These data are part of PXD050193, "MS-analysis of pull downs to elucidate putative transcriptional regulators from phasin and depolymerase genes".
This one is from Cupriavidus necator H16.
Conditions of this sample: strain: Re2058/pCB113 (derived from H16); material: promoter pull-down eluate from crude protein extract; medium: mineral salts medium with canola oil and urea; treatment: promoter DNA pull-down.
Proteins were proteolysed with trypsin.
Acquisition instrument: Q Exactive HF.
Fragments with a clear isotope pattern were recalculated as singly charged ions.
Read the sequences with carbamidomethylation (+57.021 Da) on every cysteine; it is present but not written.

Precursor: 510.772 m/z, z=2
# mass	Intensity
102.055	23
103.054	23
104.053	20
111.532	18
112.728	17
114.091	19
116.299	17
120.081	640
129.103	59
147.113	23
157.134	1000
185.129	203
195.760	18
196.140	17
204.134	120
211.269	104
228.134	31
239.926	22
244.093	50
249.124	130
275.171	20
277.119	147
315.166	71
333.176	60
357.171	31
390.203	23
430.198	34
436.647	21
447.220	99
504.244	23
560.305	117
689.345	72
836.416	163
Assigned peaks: 147.11 = y1+ | 204.13 = y2+ | 333.18 = y3+ | 447.22 = y4+ | 560.31 = y5+ | 689.35 = y6+ | 836.42 = y7+ | 185.13 = b2+ | 129.10 = y1-H2O+ | 315.17 = y3-H2O+ | 430.20 = y4-NH3+ | 157.13 = a2+ | 228.13 = internal LN | 244.09 = internal NE | 249.12 = internal FE-CO | 277.12 = internal FE | 390.20 = internal IFE | 504.24 = internal FELN | 102.06 = Imm-E | 120.08 = Imm-F
Potential peptides:
  AIFELNEGK - 99%
Modifications: none | Molecular formula: C46H73N11O15 | Matched intensity: 90% | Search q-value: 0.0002 | Species: Cupriavidus necator | Measured neutral mass: 1019.529 Da